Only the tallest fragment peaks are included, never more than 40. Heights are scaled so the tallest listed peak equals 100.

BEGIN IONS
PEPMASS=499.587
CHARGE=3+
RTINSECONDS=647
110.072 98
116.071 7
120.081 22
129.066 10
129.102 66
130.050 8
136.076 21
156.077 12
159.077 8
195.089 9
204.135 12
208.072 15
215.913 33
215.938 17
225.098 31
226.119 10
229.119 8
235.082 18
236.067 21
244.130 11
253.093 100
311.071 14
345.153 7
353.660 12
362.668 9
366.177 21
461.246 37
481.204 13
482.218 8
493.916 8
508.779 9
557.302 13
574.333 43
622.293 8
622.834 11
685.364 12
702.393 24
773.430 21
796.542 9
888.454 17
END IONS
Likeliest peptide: DHIDKDAQIRSQA, 99%
Molecular formula: C61H101N21O23 | Intensity explained: 62% | Bonds covered: 8 of 12 | Taxon: Hermetia illucens | Order not fixed by the main ion series: D1-H2, R10-A13
Annotation:
- 461.246: y4
- 574.333: y5
- 702.393: y6
- 773.430: y7
- 888.454: y8
- 508.779: y9++
- 622.834: y11++
- 253.093: b2
- 366.177: b3
- 481.204: b4
- 362.668: b6++
- 557.302: y5-NH3
- 685.364: y6-NH3
- 235.082: b2-H2O
- 353.660: b6-H2O++
- 225.098: a2
- 493.916: parent-NH3+++
- 229.119: int(ID)
- 244.130: int(DK)
- 110.072: imm. H

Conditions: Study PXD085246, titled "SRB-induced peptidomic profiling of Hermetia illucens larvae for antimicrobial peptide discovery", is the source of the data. Source species: Hermetia illucens. Recorded for this sample: material: whole larvae; time: fifth-instar larvae, 24 h after challenge; treatment: untreated control; extract: 8 M urea lysate, ultrafiltration filtrate (peptides). The peptides under study were measured in the absence of a protease digestion step. These are HCD spectra acquired on Q Exactive HF-X.